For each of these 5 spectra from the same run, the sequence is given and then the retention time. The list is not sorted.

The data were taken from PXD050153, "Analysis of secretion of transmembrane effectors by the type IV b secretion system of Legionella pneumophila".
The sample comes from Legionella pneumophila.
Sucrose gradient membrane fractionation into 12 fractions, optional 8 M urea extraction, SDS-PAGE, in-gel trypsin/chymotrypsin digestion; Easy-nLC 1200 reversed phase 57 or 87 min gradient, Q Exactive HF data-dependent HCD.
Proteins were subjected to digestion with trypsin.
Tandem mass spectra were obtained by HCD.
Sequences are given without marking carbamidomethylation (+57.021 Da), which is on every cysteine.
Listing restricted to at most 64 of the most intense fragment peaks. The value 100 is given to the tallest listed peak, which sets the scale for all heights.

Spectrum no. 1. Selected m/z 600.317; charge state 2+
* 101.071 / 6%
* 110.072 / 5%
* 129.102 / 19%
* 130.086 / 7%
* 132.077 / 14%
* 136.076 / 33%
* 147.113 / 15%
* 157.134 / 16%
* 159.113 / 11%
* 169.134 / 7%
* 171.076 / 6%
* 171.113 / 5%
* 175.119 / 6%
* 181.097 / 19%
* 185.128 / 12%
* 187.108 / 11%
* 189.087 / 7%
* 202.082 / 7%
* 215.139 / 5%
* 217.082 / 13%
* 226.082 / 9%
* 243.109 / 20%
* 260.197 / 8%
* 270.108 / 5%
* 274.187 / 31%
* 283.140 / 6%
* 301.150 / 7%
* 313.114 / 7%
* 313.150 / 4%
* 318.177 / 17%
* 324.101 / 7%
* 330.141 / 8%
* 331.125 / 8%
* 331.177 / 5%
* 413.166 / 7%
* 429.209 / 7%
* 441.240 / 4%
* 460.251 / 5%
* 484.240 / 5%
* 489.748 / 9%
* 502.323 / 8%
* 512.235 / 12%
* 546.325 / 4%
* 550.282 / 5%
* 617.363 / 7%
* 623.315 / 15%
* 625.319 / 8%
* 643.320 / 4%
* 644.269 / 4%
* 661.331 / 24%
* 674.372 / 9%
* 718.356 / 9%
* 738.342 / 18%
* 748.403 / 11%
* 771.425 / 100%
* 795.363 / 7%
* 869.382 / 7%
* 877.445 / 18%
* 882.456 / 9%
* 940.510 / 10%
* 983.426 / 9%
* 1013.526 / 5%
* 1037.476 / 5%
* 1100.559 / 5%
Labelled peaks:
m/z 101.071: immonium Q
m/z 129.102: y(1)-H2O
m/z 130.086: y(1)-NH3
m/z 147.113: y(1)
m/z 159.113: a(2)
m/z 187.108: b(2)
m/z 260.197: y(2)
m/z 270.108: int. PGD
m/z 283.140: b(3)-H2O
m/z 301.150: b(3)
m/z 330.141: int. SNQ
m/z 429.209: b(4)
m/z 441.240: y(8)-H2O(2+)
m/z 502.323: y(4)
m/z 512.235: int. PGDEI
m/z 625.319: int. PGDEIL
m/z 674.372: y(6)
m/z 771.425: y(7)
m/z 882.456: y(8)-NH3
m/z 1013.526: y(9)
m/z 1100.559: y(10)
Proposed peptides:
* VSNQPGDEILK (99%)
Probably co-isolated: TDNMDYADVR (2+), giving y(1) 175.119, b(2) 217.082, y(2) 274.187, b(3) 331.125, y(4) 460.251, y(5) 623.315, y(6) 738.342, y(7) 869.382, y(8) 983.426
tR = 17.4 min

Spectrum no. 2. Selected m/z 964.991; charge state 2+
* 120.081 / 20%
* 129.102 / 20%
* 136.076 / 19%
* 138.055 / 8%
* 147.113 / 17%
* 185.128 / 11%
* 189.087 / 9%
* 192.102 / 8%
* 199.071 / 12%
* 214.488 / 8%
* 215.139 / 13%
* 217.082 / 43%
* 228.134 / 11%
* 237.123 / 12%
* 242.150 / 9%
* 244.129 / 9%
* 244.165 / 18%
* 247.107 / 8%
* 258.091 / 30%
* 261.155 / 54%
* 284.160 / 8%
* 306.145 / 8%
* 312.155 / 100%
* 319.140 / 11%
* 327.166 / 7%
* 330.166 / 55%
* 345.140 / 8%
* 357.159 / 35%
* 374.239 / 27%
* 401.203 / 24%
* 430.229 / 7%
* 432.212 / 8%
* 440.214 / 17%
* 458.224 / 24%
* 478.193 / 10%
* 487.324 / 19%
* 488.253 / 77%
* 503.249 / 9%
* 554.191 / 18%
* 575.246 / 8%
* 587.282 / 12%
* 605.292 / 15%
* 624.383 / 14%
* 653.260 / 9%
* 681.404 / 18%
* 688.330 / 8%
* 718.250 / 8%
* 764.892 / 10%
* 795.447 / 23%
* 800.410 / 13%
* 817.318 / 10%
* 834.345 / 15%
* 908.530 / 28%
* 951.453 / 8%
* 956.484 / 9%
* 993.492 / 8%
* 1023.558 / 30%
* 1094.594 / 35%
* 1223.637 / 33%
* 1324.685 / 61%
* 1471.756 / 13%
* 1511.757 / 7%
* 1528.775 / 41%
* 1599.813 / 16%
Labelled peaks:
m/z 120.081: immonium F
m/z 129.102: y(1)-H2O
m/z 147.113: y(1)
m/z 185.128: int. LA
m/z 189.087: a(2)
m/z 199.071: b(2)-H2O
m/z 215.139: int. TL
m/z 217.082: b(2)
m/z 228.134: int. LN
m/z 242.150: int. LAG
m/z 244.129: y(2)-NH3
m/z 261.155: y(2)
m/z 306.145: int. GFT
m/z 312.155: b(3)-H2O
m/z 330.166: b(3)
m/z 374.239: y(3)
m/z 401.203: b(4)
m/z 430.229: a(5)
m/z 440.214: b(5)-H2O
m/z 458.224: b(5)
m/z 487.324: y(4)
m/z 587.282: b(6)-H2O
m/z 605.292: b(6)
m/z 624.383: y(5)
m/z 681.404: y(6)
m/z 688.330: b(7)-H2O
m/z 764.892: y(14)(2+)
m/z 795.447: y(7)
m/z 800.410: y(15)(2+)
m/z 908.530: y(8)
m/z 956.484: precursor-NH3(2+)
m/z 1023.558: y(9)
m/z 1094.594: y(10)
m/z 1223.637: y(11)
m/z 1324.685: y(12)
m/z 1471.756: y(13)
m/z 1511.757: y(14)-NH3
m/z 1528.775: y(14)
m/z 1599.813: y(15)
Proposed peptides:
* DTLAGFTEADLNGHLINK (99%)
tR = 35.2 min

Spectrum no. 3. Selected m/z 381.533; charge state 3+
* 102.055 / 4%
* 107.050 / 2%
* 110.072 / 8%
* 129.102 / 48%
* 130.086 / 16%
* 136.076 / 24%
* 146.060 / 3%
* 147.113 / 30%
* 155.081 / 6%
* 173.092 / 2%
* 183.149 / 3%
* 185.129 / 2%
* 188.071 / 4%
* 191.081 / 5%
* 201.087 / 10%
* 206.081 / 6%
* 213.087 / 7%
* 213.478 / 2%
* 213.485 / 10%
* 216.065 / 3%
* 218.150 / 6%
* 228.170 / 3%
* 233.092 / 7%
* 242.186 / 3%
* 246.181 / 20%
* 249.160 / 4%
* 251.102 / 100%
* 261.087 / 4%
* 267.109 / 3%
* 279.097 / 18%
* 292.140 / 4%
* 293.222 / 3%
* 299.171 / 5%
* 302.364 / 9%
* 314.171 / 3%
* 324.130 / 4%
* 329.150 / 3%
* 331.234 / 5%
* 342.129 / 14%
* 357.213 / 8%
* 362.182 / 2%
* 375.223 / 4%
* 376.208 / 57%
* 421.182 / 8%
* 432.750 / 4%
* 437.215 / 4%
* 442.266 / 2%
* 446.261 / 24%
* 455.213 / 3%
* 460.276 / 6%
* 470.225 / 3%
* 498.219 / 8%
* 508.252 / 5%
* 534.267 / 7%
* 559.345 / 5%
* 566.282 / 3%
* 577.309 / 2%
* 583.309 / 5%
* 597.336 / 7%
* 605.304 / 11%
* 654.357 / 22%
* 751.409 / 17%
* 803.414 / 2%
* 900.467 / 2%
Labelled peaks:
m/z 102.055: immonium E
m/z 110.072: immonium H
m/z 129.102: y(1)-H2O
m/z 130.086: y(1)-NH3
m/z 136.076: immonium Y
m/z 147.113: y(1)
m/z 155.081: int. PG
m/z 185.129: int. LA
m/z 218.150: y(2)
m/z 251.102: a(2)
m/z 261.087: b(2)-H2O
m/z 267.109: int. HE
m/z 279.097: b(2)
m/z 292.140: int. PGH
m/z 299.171: y(5)(2+)
m/z 314.171: int. ELA
m/z 324.130: int. GHE
m/z 331.234: y(3)
m/z 376.208: y(7)(2+)
m/z 421.182: int. PGHE
m/z 432.750: y(8)(2+)
m/z 437.215: int. GHEL
m/z 442.266: y(4)-H2O
m/z 460.276: y(4)
m/z 534.267: int. PGHEL
m/z 597.336: y(5)
m/z 605.304: int. PGHELA
m/z 654.357: y(6)
m/z 751.409: y(7)
Proposed peptides:
* DYLPGHELAK (99%)
tR = 18.0 min

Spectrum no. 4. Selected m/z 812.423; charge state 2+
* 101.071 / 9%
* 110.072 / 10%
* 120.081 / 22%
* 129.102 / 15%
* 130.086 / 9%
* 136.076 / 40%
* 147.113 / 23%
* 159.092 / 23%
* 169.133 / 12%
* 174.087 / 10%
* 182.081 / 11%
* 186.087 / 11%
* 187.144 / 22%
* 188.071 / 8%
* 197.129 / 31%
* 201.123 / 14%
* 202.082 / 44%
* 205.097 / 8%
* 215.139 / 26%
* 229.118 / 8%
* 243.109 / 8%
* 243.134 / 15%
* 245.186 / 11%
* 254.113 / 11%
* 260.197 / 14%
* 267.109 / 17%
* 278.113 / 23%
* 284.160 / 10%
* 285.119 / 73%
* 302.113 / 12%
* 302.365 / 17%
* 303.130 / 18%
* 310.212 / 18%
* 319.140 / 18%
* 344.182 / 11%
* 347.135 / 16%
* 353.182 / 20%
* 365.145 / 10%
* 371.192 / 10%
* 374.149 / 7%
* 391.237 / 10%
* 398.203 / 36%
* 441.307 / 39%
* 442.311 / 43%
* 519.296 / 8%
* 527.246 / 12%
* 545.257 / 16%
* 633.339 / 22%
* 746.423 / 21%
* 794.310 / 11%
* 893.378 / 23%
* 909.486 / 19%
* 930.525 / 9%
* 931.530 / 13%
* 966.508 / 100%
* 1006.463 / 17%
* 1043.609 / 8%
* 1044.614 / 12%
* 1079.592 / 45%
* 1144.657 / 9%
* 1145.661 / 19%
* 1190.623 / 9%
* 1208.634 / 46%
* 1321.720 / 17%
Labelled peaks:
m/z 101.071: immonium Q
m/z 129.102: y(1)-H2O
m/z 130.086: y(1)-NH3
m/z 136.076: immonium Y
m/z 147.113: y(1)
m/z 174.087: a(2)
m/z 187.144: int. TI-CO
m/z 197.129: int. TI-H2O
m/z 202.082: b(2)
m/z 215.139: int. TI
m/z 243.109: int. NQ
m/z 243.134: int. IE
m/z 260.197: y(2)
m/z 285.119: b(3)-H2O
m/z 303.130: b(3)
m/z 344.182: int. TIE
m/z 374.149: int. NQM
m/z 391.237: y(3)
m/z 398.203: b(4)-H2O
m/z 519.296: y(4)
m/z 527.246: b(5)-H2O
m/z 545.257: b(5)
m/z 633.339: y(5)
m/z 746.423: y(6)
m/z 909.486: y(7)
m/z 966.508: y(8)
m/z 1079.592: y(9)
m/z 1190.623: y(10)-H2O
m/z 1208.634: y(10)
m/z 1321.720: y(11)
Proposed peptides:
* NSTIEIGYLNQMIK (99%)
tR = 41.1 min

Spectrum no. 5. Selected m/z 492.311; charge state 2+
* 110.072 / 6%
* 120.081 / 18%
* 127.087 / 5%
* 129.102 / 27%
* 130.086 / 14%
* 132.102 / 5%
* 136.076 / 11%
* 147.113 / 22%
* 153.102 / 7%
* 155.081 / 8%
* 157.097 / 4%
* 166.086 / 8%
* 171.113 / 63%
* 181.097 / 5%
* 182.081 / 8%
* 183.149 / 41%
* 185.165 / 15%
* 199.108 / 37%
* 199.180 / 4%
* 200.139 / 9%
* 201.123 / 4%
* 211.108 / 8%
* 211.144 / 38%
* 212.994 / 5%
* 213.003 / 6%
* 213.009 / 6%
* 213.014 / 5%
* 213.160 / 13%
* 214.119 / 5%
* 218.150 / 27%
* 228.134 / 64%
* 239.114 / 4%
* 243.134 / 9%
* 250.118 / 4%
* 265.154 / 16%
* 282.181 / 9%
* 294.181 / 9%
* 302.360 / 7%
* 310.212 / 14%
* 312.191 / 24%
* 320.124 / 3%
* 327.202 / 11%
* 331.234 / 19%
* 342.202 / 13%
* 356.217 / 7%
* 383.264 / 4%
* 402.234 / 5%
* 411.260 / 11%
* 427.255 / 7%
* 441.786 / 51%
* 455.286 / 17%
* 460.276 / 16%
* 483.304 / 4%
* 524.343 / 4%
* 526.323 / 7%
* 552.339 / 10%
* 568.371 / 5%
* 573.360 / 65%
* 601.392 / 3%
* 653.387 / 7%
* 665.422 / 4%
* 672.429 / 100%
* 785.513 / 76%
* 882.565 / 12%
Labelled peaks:
m/z 129.102: y(1)-H2O
m/z 130.086: y(1)-NH3
m/z 147.113: y(1)
m/z 171.113: a(2)
m/z 181.097: b(2)-H2O
m/z 183.149: int. PL-CO
m/z 185.165: int. LV-CO
m/z 199.108: b(2)
m/z 200.139: y(2)-H2O
m/z 201.123: y(2)-NH3
m/z 211.144: int. PL
m/z 213.160: int. LV
m/z 218.150: y(2)
m/z 243.134: int. IE
m/z 294.181: b(3)-H2O
m/z 310.212: int. PLV
m/z 312.191: b(3)
m/z 331.234: y(3)
m/z 342.202: int. VIE
m/z 356.217: int. IEI
m/z 383.264: a(4)
m/z 411.260: b(4)
m/z 427.255: int. IEIA
m/z 441.786: y(8)(2+)
m/z 455.286: int. LVIE
m/z 460.276: y(4)
m/z 483.304: precursor-H2O(2+)
m/z 524.343: b(5)
m/z 552.339: int. PLVIE
m/z 573.360: y(5)
m/z 653.387: b(6)
m/z 665.422: int. PLVIEI
m/z 672.429: y(6)
m/z 785.513: y(7)
m/z 882.565: y(8)
Proposed peptides:
* TPLVIEIAK (99%)
tR = 30.8 min